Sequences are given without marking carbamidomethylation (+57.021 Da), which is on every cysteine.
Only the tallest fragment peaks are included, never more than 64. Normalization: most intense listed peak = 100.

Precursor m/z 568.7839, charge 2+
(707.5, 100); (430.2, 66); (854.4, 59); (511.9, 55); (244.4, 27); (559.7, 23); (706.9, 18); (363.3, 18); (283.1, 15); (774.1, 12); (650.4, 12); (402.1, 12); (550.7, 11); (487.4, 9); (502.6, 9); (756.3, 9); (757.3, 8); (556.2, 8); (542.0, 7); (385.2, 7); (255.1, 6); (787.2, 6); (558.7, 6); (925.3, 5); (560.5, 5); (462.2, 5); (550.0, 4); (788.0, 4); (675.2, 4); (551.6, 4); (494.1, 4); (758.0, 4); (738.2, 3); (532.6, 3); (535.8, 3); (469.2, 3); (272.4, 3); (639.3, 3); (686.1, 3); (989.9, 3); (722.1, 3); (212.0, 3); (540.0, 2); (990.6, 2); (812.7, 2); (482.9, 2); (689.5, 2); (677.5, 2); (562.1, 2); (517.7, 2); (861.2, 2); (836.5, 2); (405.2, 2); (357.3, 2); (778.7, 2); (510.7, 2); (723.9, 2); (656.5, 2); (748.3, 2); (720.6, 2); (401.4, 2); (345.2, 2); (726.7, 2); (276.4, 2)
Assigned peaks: 212.0 is b3, 255.1 is a4, 283.1 is b4, 363.3 is y3, 402.1 is a5, 430.2 is b5, 462.2 is y4, 469.2 is b6-H2O, 487.4 is b6, 511.9 is y10++, 556.2 is b7-H2O, 559.7 is p-H2O++, 650.4 is y6, 675.2 is b8, 689.5 is y7-H2O, 707.5 is y7, 756.3 is b9-H2O, 836.5 is y8-H2O, 854.4 is y8, 925.3 is y9, 990.6 is b11
Likeliest peptide: GGPAFGSTVSEK [0.99]
Modified residues: none
Mass error: +2.0 ppm
Observed mass: 1135.553 Da
Order not fixed by the main ion series: S7-T8, S10-E11

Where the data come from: Taxonomy: Oryza sativa. Sample conditions: material: undifferentiated cultured cells; extract: tryptic digest; fraction: IEF fraction 4. Proteins were subjected to digestion with trypsin. Run on LTQ Orbitrap. Expect fragment mass errors of up to 0.5 m/z.